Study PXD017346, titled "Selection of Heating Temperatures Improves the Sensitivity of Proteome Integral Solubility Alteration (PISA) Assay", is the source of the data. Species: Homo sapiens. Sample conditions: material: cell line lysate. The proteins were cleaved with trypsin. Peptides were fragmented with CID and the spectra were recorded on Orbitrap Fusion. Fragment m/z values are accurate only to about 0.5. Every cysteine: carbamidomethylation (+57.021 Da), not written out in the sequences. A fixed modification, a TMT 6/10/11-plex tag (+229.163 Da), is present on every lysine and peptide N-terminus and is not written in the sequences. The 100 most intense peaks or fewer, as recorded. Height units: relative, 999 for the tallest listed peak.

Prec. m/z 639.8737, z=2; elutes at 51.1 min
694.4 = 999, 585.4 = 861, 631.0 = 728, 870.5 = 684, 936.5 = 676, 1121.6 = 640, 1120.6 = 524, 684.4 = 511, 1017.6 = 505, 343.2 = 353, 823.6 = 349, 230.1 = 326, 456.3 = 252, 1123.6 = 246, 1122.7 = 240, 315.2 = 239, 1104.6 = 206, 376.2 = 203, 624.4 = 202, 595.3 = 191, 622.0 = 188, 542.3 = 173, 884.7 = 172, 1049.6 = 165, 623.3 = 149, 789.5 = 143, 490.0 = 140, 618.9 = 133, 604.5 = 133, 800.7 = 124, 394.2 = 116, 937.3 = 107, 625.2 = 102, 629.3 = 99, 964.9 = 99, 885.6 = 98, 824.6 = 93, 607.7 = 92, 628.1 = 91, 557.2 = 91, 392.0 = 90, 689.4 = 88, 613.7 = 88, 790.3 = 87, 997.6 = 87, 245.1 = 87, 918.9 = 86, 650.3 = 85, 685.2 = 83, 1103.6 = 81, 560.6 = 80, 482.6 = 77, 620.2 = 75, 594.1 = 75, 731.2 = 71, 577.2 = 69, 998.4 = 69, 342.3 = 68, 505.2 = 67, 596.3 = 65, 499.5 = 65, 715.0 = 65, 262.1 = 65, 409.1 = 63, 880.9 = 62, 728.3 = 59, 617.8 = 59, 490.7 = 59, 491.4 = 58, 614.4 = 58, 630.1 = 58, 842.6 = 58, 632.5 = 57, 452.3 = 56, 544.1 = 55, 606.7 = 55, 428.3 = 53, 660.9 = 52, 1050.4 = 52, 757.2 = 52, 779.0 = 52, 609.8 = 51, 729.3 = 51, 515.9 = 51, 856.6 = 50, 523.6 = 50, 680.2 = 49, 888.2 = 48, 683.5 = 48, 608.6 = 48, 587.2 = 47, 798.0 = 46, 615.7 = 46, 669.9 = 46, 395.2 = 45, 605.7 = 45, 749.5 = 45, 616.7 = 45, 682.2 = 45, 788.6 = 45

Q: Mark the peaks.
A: 262.1 [y2 +SR] | 595.3 [y4 +WF] | 694.4 [y5 +V] | 823.6 [y6 +E] | 936.5 [y7 +L] | 343.2 [b1 +L] | 456.3 [b2 +L] | 585.4 [b3 +E] | 684.4 [b4 +V] | 870.5 [b5 +W] | 1017.6 [b6 +F] | 1104.6 [b7 +S] | 245.1 [y2-17] | 315.2 [a1] | 428.3 [a2] | 842.6 [a5] | 631.0 [precursor-18(2+)] | 596.3 [y4 isotope] | 824.6 [y6 isotope] | 937.3 [y7 isotope]

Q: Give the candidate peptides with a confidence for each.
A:
* LLEVWFSR (99%)

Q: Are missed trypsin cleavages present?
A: Zero.

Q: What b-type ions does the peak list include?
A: b1, b2, b3, b4, b5, b6 and b7.

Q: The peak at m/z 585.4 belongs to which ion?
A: At m/z 585.4: b3, corresponding to the first 3 residues (LLE), charge 1+.